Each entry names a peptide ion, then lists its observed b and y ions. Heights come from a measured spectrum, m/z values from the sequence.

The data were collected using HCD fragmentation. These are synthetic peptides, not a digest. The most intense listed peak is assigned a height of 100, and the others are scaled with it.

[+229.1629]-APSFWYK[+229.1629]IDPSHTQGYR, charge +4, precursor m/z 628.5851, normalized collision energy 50
175.119,38 y1
301.207,100 b1
338.182,5 y2
381.188,2 y6^2
395.204,14 y3
398.260,10 b2
485.292,52 b3
523.262,16 y4
624.310,32 y5
632.361,35 b4
669.884,4 b7^2
761.369,7 y6
783.940,2 b9^2
818.440,7 b5
848.401,5 y7
945.454,13 y8
981.503,2 b6

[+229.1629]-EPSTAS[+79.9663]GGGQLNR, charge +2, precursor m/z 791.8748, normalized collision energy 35
175.119,25 y1
289.162,3 y2
359.213,100 b1
402.246,4 y3
456.266,3 b2
530.305,1 y4
543.298,9 b3
587.326,4 y5
644.347,9 y6
701.369,18 y7
715.382,4 b5

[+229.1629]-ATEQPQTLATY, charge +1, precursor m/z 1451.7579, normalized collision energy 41
182.081,2 y1
301.207,56 b1
402.255,50 b2
531.298,100 b3
659.356,62 b4
756.409,8 b5
884.468,14 b6
985.515,4 b7

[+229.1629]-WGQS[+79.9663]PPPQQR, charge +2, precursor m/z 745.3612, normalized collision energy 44
175.119,45 y1
303.178,12 y2
313.174,4 y5^2
361.701,54 y6^2
416.250,45 b1
431.236,3 y3
473.271,47 b2
528.289,26 y4
601.330,40 b3
625.342,35 y5
722.394,100 y6

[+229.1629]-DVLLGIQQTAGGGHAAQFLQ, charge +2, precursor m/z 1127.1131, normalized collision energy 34
147.076,10 y1
260.160,6 y2
345.197,49 b1
407.229,2 y3
444.266,48 b2
535.287,2 y4
557.350,74 b3
606.325,2 y5
670.434,59 b4
677.362,1 y6
727.455,52 b5
788.936,100 b14^2
814.421,7 y7
824.454,68 b15^2
840.539,46 b6
859.973,68 b16^2
871.442,4 y8
924.002,78 b17^2
928.464,3 y9
968.598,29 b7
985.485,5 y10
997.536,28 b18^2
1054.078,10 b19^2
1056.522,4 y11
1096.656,19 b8
1157.570,5 y12
1197.704,13 b9
1268.741,12 b10
1325.763,5 b11
1382.784,8 b12
1413.687,1 y14
1439.806,18 b13
1583.792,3 y16
1647.902,2 b15
1696.877,1 y17

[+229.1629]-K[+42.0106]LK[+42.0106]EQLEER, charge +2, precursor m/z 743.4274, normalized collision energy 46
175.119,81 y1
304.162,60 y2
400.276,100 b1
406.758,3 b4^2
433.204,7 y3
513.360,38 b2
546.288,6 y4
674.347,9 y5
683.465,33 b3
803.389,4 y6
812.508,21 b4
940.567,9 b5
973.495,4 y7
1086.579,5 y8

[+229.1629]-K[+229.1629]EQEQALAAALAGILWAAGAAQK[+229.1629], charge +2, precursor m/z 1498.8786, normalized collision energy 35
376.276,100 y1
504.334,57 y2
575.371,57 y3
587.428,92 b1
646.409,43 y4
703.430,72 y5
716.471,44 b2
749.951,79 y13^2
774.467,90 y6
806.477,36 b11^2
844.529,31 b3
845.504,50 y7
973.572,66 b4
1101.630,78 b5
1144.668,60 y9
1172.668,83 b6
1285.752,66 b7
1427.826,41 b9
1498.863,23 b10

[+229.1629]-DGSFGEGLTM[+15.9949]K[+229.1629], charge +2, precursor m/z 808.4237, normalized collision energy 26
345.197,100 b1
376.276,60 y1
402.219,20 b2
489.251,47 b3
523.311,20 y2
624.359,20 y3
636.319,47 b4
693.341,27 b5
822.383,100 b6
879.405,27 b7
980.528,20 y7
992.489,47 b8
1093.536,27 b9
1127.597,13 y8
1240.572,13 b10
1271.650,33 y10

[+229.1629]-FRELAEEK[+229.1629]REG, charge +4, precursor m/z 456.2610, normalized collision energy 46
267.173,54 b2^2
331.695,45 b3^2
359.724,46 y4^2
361.183,20 y3
377.239,57 b1
388.237,27 b4^2
423.755,36 b5^2
424.245,39 y5^2
487.954,9 b8^3
488.277,36 b6^2
488.767,46 y6^2
524.285,58 y7^2
552.798,27 b7^2
580.827,15 y8^2
645.349,100 y9^2
662.382,12 b3
731.427,5 b8^2
1104.589,10 b7

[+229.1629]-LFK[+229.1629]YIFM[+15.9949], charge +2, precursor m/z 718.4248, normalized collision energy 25
166.053,6 y1
313.122,17 y2
343.254,15 b1
490.323,7 b2
505.826,12 b4^2
562.368,82 b5^2
635.902,100 b6^2
847.581,5 b3
946.527,5 y5
1093.595,12 y6
1123.728,6 b5

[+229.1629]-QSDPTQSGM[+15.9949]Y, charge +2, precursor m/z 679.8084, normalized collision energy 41
182.081,3 y1
329.117,5 y2
358.229,13 b1
445.261,6 b2
560.288,100 b3
657.341,7 b4
758.388,20 b5
886.447,8 b6
1030.500,4 b8

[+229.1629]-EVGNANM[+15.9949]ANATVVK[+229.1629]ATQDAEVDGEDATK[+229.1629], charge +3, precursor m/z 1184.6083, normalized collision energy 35
359.213,52 b1
376.276,45 y1
458.281,33 b2
477.323,15 y2
515.303,15 b3
548.361,91 y3
629.346,21 b4
663.387,18 y4
700.383,18 b5
814.426,27 b6
849.452,100 y6
937.514,18 b14^2
961.461,9 b7
964.478,30 y7
1018.531,27 y15^2
1032.498,6 b8
1063.547,24 y8
1068.065,9 y16^2
1117.599,18 y17^2
1145.099,27 b18^2
1146.541,9 b9
1180.618,9 b19^2
1192.589,15 y9
1217.578,6 b10
1260.663,9 y20^2
1263.627,52 y10
1296.182,12 y21^2
1352.187,12 b22^2
1378.654,15 y11
1607.760,12 y13
1678.797,12 y14